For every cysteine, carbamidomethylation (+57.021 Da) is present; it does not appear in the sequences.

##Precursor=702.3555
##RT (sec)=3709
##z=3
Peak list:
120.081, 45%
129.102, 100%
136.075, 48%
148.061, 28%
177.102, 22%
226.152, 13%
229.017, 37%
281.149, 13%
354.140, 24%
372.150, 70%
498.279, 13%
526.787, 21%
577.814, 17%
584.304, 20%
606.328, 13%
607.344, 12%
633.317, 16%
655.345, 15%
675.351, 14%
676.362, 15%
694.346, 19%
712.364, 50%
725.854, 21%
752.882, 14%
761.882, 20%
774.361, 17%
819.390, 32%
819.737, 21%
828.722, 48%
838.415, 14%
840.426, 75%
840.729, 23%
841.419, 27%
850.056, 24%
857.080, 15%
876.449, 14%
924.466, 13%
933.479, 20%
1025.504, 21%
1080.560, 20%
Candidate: KNFGPKGFGFGQGAGALVHSE
Estimated confidence: highly likely
Modifications: none
Formula: C96H141N27O27
Calculated monoisotopic mass: 2104.0490 Da
Precursor mass error: -2.1 ppm
Backbone bonds with an ion: 8 of 20
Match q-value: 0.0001
Observed mass: 2104.045 Da
Residues whose order the peaks leave open: K1-G9, G11-Q12, G13-A14, L17-V18, H19-S20
Matched peaks:
mz,ion
148.061,y1
372.150,y3
584.304,y5
655.345,y6
712.364,y7
840.426,y9
1025.504,y11
933.479,b9
1080.560,b10
633.317,b12^2
725.854,b15^2
354.140,y3-H2O
694.346,y7-H2O
752.882,b16-NH3^2
120.081,Imm-F

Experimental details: Species: Homo sapiens. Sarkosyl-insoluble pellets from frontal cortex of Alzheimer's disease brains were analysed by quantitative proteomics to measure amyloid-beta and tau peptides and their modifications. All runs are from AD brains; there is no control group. Conditions of this sample: material: frontal cortex; clinical group: Alzheimer's disease. Protease for the digest: Lys-N. The measurements used Orbitrap Eclipse as the mass spectrometer and HCD for fragmentation.